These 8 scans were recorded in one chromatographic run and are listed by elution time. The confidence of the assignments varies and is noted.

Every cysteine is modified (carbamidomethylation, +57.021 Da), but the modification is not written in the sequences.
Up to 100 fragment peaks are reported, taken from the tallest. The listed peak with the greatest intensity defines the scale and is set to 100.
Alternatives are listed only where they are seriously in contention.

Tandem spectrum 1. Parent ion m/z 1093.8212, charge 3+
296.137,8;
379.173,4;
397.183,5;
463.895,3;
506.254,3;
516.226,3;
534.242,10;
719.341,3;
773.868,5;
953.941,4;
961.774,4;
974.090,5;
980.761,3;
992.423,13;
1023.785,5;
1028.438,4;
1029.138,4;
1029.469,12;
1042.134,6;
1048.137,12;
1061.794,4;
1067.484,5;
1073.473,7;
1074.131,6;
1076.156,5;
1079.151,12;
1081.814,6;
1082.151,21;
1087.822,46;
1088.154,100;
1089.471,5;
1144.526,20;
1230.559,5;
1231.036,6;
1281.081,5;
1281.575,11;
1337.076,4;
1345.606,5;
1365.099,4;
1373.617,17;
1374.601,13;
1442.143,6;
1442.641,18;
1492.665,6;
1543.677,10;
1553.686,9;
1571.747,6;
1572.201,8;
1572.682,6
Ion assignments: 773.868 y15^2+, 1144.526 y23^2+, 1230.559 y25^2+, 1281.081 y26^2+, 1373.617 y28^2+, 1442.143 y29^2+, 1492.665 y30^2+, 1029.138 y31^3+, 1048.137 y32^3+, 296.137 b3, 397.183 b4, 534.242 b5, 992.423 b10, 1374.601 b14, 1028.438 b21^2+, 1365.099 y28-17^2+, 379.173 b4-18, 516.226 b5-18, 1337.076 b28-17^2+, 1087.822 precursor-18^3+, 1088.154 precursor-17^3+, 1029.469 y31^3+ 13C, 1281.575 y26^2+ 13C, 1442.641 y29^2+ 13C
Suggested sequence: HGTTHGQTGDTSGHSQSGHGQSTQSGSSTTGRR
Reliability: 90%
Alternatives: nothing close
Chemical formula: C125H199N51O54 | Monoisotopic mass: 3278.4393 Da | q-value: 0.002

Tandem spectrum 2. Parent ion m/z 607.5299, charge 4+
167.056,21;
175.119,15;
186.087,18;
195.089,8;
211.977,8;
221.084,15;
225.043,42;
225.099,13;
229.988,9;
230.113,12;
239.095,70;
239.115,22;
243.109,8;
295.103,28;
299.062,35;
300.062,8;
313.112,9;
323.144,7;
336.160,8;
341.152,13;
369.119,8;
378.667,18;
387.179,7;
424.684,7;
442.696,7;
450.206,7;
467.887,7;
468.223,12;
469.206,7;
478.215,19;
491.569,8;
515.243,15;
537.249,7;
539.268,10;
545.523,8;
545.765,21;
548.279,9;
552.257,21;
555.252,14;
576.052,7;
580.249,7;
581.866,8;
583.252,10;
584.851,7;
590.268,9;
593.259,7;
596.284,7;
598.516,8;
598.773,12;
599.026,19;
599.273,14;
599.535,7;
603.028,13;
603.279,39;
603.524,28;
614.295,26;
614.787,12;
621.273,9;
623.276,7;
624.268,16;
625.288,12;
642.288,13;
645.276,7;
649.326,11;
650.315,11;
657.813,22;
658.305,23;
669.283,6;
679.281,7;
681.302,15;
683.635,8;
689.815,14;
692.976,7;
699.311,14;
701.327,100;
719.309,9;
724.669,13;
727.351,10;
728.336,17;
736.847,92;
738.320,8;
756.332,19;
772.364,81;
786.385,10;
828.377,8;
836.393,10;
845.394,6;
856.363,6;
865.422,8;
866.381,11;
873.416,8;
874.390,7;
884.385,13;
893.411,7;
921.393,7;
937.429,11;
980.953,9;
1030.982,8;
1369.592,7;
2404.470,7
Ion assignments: 175.119 y1, 545.765 y10^2+, 614.295 y11^2+, 657.813 y12^2+, 701.327 y13^2+, 467.887 y13^3+, 736.847 y14^2+, 491.569 y14^3+, 772.364 y15^2+, 515.243 y15^3+, 836.393 y16^2+, 893.411 y18^2+, 1030.982 y21^2+, 239.115 b2, 468.223 b4, 555.252 b5, 642.288 b6, 699.311 b7, 756.332 b8, 378.667 b8^2+, 884.385 b9, 442.696 b9^2+, 478.215 b10^2+, 728.336 y14-17^2+, 450.206 b4-18, 537.249 b5-18, 624.268 b6-18, 681.302 b7-18, 341.152 b7-18^2+, 738.320 b8-18, 866.381 b9-18, 469.206 b10-18^2+, 603.028 precursor-18^4+, 603.279 precursor-17^4+, 186.087 internal GQ, 225.099 internal SH, 230.113 internal TQ, 243.109 internal GGQ
Suggested sequence: HTQTSSGGQAASSHEQARSSAGER
Reliability: 99%
Alternatives: nothing close
Chemical formula: C93H151N37O40 | Monoisotopic mass: 2426.0919 Da | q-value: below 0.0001

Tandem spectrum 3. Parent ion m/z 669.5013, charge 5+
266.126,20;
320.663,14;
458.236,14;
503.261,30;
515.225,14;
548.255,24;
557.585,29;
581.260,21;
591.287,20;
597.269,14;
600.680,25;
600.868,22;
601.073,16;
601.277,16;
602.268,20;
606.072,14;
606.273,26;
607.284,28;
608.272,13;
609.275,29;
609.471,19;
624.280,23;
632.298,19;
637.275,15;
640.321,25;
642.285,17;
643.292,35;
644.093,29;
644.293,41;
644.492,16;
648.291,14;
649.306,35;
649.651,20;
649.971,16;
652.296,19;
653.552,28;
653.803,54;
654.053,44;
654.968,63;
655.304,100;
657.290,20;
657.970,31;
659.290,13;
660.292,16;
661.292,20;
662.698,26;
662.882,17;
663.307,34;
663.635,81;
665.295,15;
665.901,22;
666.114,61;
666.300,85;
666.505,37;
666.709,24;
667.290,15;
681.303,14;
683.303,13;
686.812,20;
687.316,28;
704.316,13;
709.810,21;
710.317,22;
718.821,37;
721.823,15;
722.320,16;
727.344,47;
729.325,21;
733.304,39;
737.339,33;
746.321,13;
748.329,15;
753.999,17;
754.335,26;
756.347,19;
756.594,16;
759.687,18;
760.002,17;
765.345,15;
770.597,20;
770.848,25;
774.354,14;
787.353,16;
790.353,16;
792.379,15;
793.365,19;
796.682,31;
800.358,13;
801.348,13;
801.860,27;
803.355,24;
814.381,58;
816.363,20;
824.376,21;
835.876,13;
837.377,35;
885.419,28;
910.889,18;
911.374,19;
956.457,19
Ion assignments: 503.261 y4, 640.321 y5, 320.663 y5^2+, 727.344 y6, 814.381 y7, 885.419 y8, 956.457 y9, 643.292 y13^2+, 686.812 y14^2+, 737.339 y15^2+, 801.860 y16^2+, 837.377 y17^2+, 266.126 b3, 733.304 b8, 718.821 b15^2+, 835.876 b17^2+, 557.585 b17^3+, 581.260 b18^3+, 624.280 b19^3+, 657.970 b20^3+, 753.999 b24^3+, 796.682 b25^3+, 710.317 y6-17, 659.290 b14-18^2+, 709.810 b15-18^2+, 665.901 precursor-18^5+, 687.316 y14^2+ 13C, 754.335 b24^3+ 13C
Suggested sequence: AGHGHSADSSRQSGTPHAETSSGGQAASSHEQAR
Reliability: 90%
Alternatives: nothing close
Chemical formula: C130H203N51O54 | Monoisotopic mass: 3342.4706 Da | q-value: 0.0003

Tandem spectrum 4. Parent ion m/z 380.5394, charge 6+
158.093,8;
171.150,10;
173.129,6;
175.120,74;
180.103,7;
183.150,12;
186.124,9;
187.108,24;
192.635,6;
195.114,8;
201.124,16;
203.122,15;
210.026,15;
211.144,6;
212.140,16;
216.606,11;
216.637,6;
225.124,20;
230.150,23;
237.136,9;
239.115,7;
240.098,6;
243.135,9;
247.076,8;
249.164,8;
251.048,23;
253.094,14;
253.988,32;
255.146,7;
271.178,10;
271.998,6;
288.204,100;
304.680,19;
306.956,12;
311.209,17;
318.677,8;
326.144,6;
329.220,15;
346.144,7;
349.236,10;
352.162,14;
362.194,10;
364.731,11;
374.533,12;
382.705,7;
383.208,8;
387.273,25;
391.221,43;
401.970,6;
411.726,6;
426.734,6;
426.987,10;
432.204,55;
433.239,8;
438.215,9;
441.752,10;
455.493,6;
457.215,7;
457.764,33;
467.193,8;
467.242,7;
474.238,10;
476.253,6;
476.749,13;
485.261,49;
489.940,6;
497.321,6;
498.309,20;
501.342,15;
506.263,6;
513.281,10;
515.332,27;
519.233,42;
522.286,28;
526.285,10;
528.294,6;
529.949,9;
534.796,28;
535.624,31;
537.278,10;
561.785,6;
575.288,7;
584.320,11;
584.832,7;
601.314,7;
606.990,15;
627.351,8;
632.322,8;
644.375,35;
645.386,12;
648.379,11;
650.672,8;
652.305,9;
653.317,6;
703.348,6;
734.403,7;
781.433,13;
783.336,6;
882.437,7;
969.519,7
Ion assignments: 175.120 y1, 288.204 y2, 387.273 y3, 515.332 y4, 644.375 y5, 781.433 y6, 391.221 y6^2+, 969.519 y8, 485.261 y8^2+, 534.796 y9^2+, 648.379 y11^2+, 734.403 y13^2+, 489.940 y13^3+, 535.624 y14^3+, 606.990 y16^3+, 650.672 y17^3+, 230.150 b2, 329.220 b3, 575.288 b5, 882.437 b16^2+, 158.093 y1-17, 271.178 y2-17, 497.321 y4-18, 498.309 y4-17, 627.351 y5-17, 382.705 y6-17^2+, 476.253 y8-18^2+, 476.749 y8-17^2+, 526.285 y9-17^2+, 212.140 b2-18, 311.209 b3-18, 186.124 internal GK, 187.108 internal VS, 237.136 internal VH, 239.115 internal TH, 247.076 internal MD, 253.094 internal HD, 346.144 internal VMD, 352.162 internal DVH, 467.193 internal DVHD, 474.238 internal KVMD
Suggested sequence: TKVMDVHDGKVVSTHEQVLR
Reliability: 99%
Alternatives: nothing close
Chemical formula: C97H164N30O31S | Monoisotopic mass: 2277.1899 Da | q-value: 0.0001

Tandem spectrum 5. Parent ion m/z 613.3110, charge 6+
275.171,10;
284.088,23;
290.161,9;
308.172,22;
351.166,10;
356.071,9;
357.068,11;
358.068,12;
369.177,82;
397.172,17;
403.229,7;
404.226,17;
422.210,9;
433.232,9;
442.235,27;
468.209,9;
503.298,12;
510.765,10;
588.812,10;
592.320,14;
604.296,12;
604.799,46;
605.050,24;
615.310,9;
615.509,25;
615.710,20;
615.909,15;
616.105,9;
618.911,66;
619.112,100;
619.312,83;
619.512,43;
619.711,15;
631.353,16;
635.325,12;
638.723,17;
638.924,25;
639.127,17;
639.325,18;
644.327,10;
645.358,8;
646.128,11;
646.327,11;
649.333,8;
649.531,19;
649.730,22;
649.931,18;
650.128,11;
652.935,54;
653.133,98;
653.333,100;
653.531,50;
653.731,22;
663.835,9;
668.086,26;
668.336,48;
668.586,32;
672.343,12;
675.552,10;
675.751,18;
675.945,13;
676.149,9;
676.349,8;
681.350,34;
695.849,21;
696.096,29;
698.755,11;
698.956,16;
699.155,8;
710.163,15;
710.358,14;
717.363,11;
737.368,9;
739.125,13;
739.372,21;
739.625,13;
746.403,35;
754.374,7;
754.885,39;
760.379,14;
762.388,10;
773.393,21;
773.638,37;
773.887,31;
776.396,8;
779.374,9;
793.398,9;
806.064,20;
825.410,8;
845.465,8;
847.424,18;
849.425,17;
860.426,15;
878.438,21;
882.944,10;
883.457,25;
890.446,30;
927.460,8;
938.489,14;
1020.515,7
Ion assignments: 275.171 y3, 403.229 y4, 645.358 y6, 746.403 y7, 883.457 y8, 442.235 y8^2+, 1020.515 y9, 510.765 y9^2+, 588.812 y11^2+, 681.350 y13^2+, 754.885 y14^2+, 847.424 y16^2+, 882.944 y17^2+, 717.363 y21^3+, 760.379 y22^3+, 806.064 y23^3+, 890.446 y26^3+, 779.374 b8, 878.438 b9, 433.232 y8-18^2+, 644.327 y12-17^2+, 672.343 y13-18^2+, 284.088 b3-18, 397.172 b4-18, 468.209 b5-18, 860.426 b9-18, 754.374 b15-18^2+, 308.172 internal AVH
Suggested sequence: EGDIAVHGVQPGVHEAGKEAGQFGQGVHHTLEQAGK
Reliability: 90%
Alternatives: nothing close
Chemical formula: C158H244N50O52 | Monoisotopic mass: 3673.7986 Da | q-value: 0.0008
Likely also present: LQHVEDGVLSMQVASAR, charge 3, m/z 613.98; its peaks: 404.226 y4, 503.298 y5, 631.353 y6, 762.388 y7, 849.425 y8

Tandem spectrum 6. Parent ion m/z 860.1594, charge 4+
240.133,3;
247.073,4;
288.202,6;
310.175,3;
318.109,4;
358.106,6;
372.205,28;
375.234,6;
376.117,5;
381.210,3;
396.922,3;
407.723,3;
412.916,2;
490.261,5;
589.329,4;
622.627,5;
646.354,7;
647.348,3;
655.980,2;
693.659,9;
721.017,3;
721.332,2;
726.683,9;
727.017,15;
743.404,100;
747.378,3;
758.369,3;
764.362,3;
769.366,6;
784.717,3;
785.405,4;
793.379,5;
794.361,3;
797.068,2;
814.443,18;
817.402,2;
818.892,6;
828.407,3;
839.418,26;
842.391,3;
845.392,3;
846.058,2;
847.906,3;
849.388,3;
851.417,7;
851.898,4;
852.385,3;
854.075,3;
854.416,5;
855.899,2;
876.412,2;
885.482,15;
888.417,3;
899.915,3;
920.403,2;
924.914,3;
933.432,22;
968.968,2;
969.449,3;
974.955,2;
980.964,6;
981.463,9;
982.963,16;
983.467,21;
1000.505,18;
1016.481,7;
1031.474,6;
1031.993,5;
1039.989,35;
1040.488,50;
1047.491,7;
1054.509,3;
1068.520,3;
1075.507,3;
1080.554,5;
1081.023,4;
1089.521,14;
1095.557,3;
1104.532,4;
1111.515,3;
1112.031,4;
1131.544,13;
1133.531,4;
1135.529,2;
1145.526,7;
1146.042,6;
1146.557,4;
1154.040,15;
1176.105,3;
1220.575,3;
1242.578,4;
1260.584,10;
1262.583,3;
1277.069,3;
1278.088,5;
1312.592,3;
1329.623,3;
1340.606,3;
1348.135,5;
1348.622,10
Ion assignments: 375.234 y3, 490.261 y4, 589.329 y5, 646.354 y6, 743.404 y7, 372.205 y7^2+, 814.443 y8, 407.723 y8^2+, 885.482 y9, 1000.505 y10, 1131.544 y11, 1260.584 y12, 769.366 b13^2+, 818.892 b14^2+, 933.432 b17^2+, 622.627 b17^3+, 982.963 b18^2+, 1039.989 b19^2+, 693.659 b19^3+, 1089.521 b20^2+, 726.683 b20^3+, 1154.040 b21^2+, 1277.069 b23^2+, 1312.592 b24^2+, 983.467 b28^3+, 1242.578 y12-18, 924.914 b17-17^2+, 1031.474 b19-17^2+, 1145.526 b21-17^2+, 855.899 precursor-17^4+, 240.133 internal AAP, 247.073 internal MD, 318.109 internal MDA, 358.106 internal EMD-18, 376.117 internal EMD, 727.017 b20^3+ 13C, 1040.488 b19^2+ 13C
Suggested sequence: KNHEEEMNALRGQVGGDVNVEMDAAPGVDLSR
Reliability: 90%
Alternatives: nothing close
Chemical formula: C140H229N45O52S2 | Monoisotopic mass: 3436.6100 Da | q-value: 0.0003

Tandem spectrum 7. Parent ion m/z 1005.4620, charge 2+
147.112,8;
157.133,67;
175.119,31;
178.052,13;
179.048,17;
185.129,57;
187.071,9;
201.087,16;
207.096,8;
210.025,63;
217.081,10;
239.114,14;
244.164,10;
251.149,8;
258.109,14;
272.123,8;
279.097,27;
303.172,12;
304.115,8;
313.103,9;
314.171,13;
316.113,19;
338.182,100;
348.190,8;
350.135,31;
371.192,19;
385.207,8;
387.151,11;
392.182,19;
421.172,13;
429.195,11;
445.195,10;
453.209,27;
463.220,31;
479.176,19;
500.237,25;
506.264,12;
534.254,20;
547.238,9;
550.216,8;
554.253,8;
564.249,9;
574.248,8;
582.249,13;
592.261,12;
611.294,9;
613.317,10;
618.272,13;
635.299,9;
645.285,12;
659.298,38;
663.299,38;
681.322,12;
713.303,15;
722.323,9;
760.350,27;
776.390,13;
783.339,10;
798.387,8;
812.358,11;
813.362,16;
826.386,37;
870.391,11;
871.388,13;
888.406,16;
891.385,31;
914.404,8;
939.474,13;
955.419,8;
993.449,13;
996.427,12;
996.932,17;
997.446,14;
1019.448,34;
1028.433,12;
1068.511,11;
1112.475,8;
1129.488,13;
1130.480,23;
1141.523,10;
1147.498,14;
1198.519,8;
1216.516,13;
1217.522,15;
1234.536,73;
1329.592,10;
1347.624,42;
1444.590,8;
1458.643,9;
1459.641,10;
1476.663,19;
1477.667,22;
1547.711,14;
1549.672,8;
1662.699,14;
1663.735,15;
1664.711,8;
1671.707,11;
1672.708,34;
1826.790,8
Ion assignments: 175.119 y1, 534.254 y4, 635.299 y5, 722.323 y6, 993.449 y8, 611.294 y10^2+, 251.149 b2, 1476.663 b13, 1547.711 b14, 445.195 y3-18, 618.272 y5-17, 871.388 y15-18^2+, 564.249 b5-17, 500.237 b9-18^2+, 1458.643 b13-18, 1459.641 b13-17, 996.932 precursor-17^2+, 1477.667 b13 13C
Suggested sequence: HLNSEHALDDRSTAQCR
Reliability: 65%
Alternatives: nothing close

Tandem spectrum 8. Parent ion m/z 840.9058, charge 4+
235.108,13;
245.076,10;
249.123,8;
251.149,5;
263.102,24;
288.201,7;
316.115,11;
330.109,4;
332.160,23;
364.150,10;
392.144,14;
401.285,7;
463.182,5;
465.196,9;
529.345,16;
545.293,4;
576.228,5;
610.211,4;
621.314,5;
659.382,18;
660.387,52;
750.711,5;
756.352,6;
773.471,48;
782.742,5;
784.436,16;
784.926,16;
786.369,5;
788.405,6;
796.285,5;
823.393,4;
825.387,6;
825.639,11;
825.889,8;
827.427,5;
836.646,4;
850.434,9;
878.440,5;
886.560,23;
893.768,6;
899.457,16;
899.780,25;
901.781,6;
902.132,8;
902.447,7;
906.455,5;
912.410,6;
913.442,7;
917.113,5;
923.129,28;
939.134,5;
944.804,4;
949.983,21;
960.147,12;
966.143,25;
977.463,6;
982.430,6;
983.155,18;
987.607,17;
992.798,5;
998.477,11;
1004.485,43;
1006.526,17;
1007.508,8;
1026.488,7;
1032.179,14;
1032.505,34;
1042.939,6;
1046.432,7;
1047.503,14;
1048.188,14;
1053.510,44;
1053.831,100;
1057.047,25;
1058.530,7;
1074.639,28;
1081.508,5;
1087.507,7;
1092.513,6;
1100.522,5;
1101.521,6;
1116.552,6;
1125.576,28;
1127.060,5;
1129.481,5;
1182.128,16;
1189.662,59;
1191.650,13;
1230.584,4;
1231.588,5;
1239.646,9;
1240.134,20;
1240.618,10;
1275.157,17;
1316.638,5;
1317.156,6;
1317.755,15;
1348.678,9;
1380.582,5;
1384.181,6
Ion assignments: 288.201 y2, 401.285 y3, 529.345 y4, 660.387 y5, 773.471 y6, 886.560 y7, 987.607 y8, 1074.639 y9, 1189.662 y10, 1317.755 y11, 659.382 y11^2+, 784.436 y13^2+, 906.455 y15^2+, 949.983 y16^2+, 1006.526 y17^2+, 1057.047 y18^2+, 1125.576 y19^2+, 750.711 y19^3+, 1182.128 y20^2+, 788.405 y20^3+, 1239.646 y21^2+, 1275.157 y22^2+, 850.434 y22^3+, 1348.678 y23^2+, 899.457 y23^3+, 1384.181 y24^2+, 923.129 y24^3+, 966.143 y25^3+, 1004.485 y26^3+, 1053.510 y27^3+, 465.196 b4, 1116.552 y19-18^2+, 332.160 b3-18, 576.228 b5-18, 836.646 precursor-17^4+, 235.108 internal FD-28, 245.076 internal DE, 249.123 internal TF, 251.149 internal LH, 263.102 internal FD, 316.115 internal DEA, 364.150 internal TFD, 392.144 internal FDE, 463.182 internal FDEA
Suggested sequence: TTFDEAM(+15.99)ADLHTLSEDSYKDSTLIMQLLR
Reliability: 99%
Alternatives: nothing close
Chemical formula: C144H230N36O52S2 | Monoisotopic mass: 3359.5901 Da | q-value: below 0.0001

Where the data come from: Organism of origin: Homo sapiens. Proteins precipitated with ammonium acetate in methanol, reduced with DTT, alkylated with iodoacetamide, trypsin digested; C18 nanoLC (160 min gradient), Orbitrap with HCD fragmentation, data-dependent MS/MS. Sample details: material: reconstructed human epidermis. The enzyme used for digestion was trypsin. Measurements were performed with Q Exactive HF as the instrument.